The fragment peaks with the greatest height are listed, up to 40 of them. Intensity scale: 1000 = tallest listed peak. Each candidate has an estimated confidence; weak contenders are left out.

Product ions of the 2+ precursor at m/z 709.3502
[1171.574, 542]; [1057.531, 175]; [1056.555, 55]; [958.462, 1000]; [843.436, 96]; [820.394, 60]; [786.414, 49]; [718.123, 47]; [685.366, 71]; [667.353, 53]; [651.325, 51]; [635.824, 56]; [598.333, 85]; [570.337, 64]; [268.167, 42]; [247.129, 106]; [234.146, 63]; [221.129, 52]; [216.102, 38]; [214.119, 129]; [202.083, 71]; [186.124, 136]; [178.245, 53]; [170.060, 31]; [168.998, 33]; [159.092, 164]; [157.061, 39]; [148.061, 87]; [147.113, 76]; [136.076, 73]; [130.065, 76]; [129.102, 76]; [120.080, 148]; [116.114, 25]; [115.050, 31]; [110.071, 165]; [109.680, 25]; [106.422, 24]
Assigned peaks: y1 +E at 148.061 | y2 +V at 247.129 | b5 at 598.333 | b6 +S at 685.366 | b7 +T at 786.414 | b8 +G at 843.436 | b9 +D at 958.462 | b10 +V at 1057.531 | b11 +N at 1171.574 | b12²⁺ +V at 635.824 | b6-H2O at 667.353 | a5 at 570.337 | int NV-CO at 186.124 | int NV at 214.119
Suggested sequence: DLRNVSTGDVNVE
Match confidence: 0.99
Modified residues: none | Molecular formula: C57H96N18O24 | Mass error: +1.0 ppm | Bond coverage: 8 of 12 | Protein match: Keratin, type I cytoskeletal 10 (KRT10, P13645) | Residues: 293-305 | Precursor neutral mass: 1416.686 Da

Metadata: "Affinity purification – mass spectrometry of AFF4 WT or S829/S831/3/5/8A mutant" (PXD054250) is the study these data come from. Taxon: Homo sapiens. Recorded for this sample: strain: HEK293T; material: cells; treatment: insulin; dose: 100 nM; time: 30 min; extract: anti-FLAG immunoprecipitation. Protease for the digest: trypsin. Mass spectrometer used: Orbitrap Fusion Lumos. The peak lists were processed by MaxQuant, which moves fragments of known charge to their 1+ m/z.